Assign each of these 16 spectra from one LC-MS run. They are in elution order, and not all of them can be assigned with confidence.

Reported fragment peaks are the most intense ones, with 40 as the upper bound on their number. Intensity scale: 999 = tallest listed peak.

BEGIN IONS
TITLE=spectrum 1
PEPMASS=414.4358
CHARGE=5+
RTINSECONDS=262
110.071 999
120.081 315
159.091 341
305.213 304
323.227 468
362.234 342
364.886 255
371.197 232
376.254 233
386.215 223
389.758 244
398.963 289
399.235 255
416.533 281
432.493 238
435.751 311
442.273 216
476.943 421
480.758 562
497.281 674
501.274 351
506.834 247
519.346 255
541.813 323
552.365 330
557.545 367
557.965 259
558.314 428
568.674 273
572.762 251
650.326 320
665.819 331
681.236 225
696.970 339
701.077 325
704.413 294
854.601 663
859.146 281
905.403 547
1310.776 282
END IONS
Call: not identified

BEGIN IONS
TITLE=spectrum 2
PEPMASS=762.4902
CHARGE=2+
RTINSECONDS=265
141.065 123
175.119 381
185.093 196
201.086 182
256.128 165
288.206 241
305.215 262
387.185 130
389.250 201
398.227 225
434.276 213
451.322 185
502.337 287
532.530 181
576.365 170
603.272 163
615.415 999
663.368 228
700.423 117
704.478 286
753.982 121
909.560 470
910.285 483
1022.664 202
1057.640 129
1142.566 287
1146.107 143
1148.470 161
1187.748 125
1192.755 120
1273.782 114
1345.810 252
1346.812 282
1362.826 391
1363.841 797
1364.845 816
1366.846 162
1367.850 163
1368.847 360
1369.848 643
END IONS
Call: [TMTpro]-K[TMTpro]GDIITIR
Confidence in the match: 98%
Not ruled out: n/a
Peak labels:
175.119,y1
288.206,y2
389.250,y3
502.337,y4
615.415,y5
909.560,b3
1022.664,b4
753.982,prec-NH3++
305.215,whole tag

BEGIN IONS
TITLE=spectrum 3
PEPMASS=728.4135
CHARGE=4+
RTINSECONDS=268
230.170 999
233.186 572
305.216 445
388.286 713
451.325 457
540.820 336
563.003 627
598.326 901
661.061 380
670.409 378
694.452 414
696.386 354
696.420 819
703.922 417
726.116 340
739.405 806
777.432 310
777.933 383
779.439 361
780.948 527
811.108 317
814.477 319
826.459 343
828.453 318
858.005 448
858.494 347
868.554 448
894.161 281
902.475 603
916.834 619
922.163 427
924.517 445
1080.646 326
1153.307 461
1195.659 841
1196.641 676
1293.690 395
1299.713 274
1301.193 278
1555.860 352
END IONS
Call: unassigned

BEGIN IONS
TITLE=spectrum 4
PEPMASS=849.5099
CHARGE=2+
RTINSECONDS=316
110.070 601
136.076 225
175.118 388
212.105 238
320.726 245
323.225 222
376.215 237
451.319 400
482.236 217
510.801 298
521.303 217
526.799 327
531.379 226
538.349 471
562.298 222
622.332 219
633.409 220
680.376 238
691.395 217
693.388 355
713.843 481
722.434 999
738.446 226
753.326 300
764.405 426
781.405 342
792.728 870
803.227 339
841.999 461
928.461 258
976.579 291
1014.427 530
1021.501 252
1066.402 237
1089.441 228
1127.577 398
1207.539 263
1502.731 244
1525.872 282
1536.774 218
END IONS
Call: no reliable match

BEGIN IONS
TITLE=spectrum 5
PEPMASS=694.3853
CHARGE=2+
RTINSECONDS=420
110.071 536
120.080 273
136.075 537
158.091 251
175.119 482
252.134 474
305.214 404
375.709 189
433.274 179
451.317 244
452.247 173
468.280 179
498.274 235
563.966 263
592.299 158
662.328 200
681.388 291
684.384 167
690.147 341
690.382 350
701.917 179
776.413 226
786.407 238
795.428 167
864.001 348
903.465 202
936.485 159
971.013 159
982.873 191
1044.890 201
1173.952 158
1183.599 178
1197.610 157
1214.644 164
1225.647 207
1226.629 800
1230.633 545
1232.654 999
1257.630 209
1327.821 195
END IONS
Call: [TMTpro]-FTQNLSAFR
Confidence in the match: 70%
Not ruled out: something else (30%)
Peak labels:
175.119,y1
936.485,y8
681.388,b3
795.428,b4
158.091,y1-NH3
120.080,Imm-F
305.214,whole tag

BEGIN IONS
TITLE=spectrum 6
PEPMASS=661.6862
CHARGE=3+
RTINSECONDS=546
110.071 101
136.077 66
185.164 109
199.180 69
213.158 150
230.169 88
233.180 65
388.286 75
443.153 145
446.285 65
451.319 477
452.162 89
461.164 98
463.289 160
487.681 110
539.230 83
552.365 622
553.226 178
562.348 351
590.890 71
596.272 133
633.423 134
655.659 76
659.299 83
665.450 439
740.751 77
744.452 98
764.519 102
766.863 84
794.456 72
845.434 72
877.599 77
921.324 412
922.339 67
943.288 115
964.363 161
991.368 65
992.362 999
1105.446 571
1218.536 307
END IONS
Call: not identified

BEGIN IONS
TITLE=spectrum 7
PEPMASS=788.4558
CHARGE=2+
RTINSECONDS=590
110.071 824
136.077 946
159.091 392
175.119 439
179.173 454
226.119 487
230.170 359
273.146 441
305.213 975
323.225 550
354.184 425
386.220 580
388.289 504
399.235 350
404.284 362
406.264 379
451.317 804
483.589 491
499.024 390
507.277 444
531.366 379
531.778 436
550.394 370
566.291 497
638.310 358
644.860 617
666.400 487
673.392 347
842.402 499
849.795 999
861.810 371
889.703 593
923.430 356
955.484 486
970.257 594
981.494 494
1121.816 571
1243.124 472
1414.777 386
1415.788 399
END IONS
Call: [TMTpro]-DSMFGIAVK[TMTpro]
Confidence in the match: 90%
Not ruled out: n/a
Peak labels:
451.317,y1
550.394,y2
507.277,b2
638.310,b3
842.402,b5
955.484,b6
305.213,whole tag

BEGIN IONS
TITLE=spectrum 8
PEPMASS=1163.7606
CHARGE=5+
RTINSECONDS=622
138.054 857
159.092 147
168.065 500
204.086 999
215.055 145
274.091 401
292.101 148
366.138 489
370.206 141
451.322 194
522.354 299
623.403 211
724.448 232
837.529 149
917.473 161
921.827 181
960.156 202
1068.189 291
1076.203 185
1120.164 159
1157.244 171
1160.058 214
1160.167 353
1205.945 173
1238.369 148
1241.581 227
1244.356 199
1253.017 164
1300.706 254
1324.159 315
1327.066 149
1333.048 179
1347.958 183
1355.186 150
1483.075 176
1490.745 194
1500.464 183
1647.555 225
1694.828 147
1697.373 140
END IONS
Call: no confident match

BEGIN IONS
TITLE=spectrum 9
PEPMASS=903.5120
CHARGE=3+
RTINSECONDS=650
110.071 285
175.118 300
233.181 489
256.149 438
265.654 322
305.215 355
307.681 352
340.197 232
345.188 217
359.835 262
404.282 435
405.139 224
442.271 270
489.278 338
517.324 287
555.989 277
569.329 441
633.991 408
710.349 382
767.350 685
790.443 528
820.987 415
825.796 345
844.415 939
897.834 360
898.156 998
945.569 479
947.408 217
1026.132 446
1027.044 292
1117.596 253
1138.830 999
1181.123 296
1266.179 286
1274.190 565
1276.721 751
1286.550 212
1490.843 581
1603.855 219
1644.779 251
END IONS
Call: [TMTpro]-VNNLSLC[Carbamidomethyl]LTLK[TMTpro]PEENLSR
Confidence in the match: 90%
Not ruled out: n/a
Peak labels:
175.118,y1
489.278,y4
844.415,y7
1276.721,y8
1490.843,y10
404.282,b1
945.569,b6
897.834,prec-NH3+++
305.215,whole tag

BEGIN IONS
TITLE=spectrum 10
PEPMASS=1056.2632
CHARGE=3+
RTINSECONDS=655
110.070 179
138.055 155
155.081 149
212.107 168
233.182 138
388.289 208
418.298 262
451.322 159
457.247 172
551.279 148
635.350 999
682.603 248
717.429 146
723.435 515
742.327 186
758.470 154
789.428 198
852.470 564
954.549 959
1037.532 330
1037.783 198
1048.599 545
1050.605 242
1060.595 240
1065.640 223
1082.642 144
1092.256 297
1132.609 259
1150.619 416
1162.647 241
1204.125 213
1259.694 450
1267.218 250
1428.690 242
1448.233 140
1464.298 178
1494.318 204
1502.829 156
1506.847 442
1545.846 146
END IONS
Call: [TMTpro]-LGC[Carbamidomethyl]PGFTLPEVK[TMTpro]PNPVEGGASK[TMTpro]
Confidence in the match: 99%
Not ruled out: n/a
Peak labels:
451.322,y1
723.435,y5
852.470,y6
1048.599,y8
1162.647,y9
1259.694,y10
1065.640,y15++
418.298,b1
635.350,b3
789.428,b5
1037.532,b7
1150.619,b8
954.549,b12++
1132.609,b8-H2O
1050.605,prec-NH3+++
155.081,int PG
758.470,int PEVK[TMTpro]

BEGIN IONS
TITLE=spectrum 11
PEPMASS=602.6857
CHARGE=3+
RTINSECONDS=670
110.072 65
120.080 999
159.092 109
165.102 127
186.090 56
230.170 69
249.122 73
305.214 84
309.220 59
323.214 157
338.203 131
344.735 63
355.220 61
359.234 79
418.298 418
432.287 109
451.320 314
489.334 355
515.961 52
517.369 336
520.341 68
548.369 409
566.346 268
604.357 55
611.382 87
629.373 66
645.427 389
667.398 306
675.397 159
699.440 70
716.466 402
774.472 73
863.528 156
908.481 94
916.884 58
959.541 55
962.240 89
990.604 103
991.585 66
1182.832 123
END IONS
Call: unassigned
A peptide near this m/z would explain some peaks: [TMTpro]-LVQAFQFTDK[TMTpro], charge 3, m/z 602.35; its peaks: y1 451.320, b2 517.369, y2 566.346, b3 645.427, y3 667.398, b4 716.466, b5 863.528, b6 991.585

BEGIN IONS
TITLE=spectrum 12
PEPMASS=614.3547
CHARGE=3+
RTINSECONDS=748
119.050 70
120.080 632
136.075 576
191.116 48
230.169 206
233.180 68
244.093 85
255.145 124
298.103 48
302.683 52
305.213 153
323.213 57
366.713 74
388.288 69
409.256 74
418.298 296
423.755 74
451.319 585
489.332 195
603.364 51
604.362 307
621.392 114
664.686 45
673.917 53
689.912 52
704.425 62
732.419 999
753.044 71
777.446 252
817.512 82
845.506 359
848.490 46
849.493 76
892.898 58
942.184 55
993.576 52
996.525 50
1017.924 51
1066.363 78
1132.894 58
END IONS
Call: unidentified

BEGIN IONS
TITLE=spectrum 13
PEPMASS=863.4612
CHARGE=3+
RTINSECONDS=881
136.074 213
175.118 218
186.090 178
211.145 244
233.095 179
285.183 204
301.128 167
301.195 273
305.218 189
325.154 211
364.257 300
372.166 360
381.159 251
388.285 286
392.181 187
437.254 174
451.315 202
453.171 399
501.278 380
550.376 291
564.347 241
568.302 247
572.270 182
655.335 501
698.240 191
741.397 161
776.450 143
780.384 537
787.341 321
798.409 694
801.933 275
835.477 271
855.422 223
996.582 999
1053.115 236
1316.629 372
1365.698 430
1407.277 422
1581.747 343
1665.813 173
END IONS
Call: none found

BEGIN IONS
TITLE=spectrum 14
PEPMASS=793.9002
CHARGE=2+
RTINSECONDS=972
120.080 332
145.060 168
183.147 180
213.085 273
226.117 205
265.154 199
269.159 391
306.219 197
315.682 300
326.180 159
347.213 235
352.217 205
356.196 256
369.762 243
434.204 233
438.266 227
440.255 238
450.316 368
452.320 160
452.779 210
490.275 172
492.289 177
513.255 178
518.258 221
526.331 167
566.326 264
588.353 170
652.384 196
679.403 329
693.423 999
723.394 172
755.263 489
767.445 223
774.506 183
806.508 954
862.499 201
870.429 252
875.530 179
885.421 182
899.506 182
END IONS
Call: unassigned

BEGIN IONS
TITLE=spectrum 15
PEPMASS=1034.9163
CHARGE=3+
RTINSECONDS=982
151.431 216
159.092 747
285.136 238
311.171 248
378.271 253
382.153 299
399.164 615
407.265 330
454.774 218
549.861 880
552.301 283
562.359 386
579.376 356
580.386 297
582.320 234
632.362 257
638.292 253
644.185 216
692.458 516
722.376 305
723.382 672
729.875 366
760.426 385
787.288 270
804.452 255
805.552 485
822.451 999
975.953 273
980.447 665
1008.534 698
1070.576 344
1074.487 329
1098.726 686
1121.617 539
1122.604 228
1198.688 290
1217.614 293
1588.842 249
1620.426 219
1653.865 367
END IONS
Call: [TMTpro]-TTSEVWLIDGLSPWDPPVLIQK[TMTpro]
Confidence in the match: 90%
Not ruled out: n/a
Peak labels:
579.376,y2
692.458,y3
805.552,y4
1098.726,y7
549.861,y7++
723.382,b4
822.451,b5
1008.534,b6
1121.617,b7
562.359,y2-NH3
804.452,b5-H2O
1588.842,b12-H2O
378.271,a1
399.164,int PWD
407.265,int PPVL
159.092,Imm-W

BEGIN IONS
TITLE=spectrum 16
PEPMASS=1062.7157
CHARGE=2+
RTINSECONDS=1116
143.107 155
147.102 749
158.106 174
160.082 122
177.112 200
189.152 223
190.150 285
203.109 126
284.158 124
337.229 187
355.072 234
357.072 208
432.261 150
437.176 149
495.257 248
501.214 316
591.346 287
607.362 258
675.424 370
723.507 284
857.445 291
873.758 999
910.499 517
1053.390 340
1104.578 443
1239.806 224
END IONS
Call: none found

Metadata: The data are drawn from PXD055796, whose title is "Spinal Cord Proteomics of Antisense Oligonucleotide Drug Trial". The sample was taken from Homo sapiens. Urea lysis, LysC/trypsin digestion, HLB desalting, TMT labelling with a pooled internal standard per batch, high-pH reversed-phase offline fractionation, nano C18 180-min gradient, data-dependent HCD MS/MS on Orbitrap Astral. The sample: run type: fraction series; material: spinal cord tissue; extract: high-pH reversed-phase peptide fraction; fraction: 23. Digestion was done with trypsin. Fragment spectra were generated by HCD and measured on Orbitrap Astral.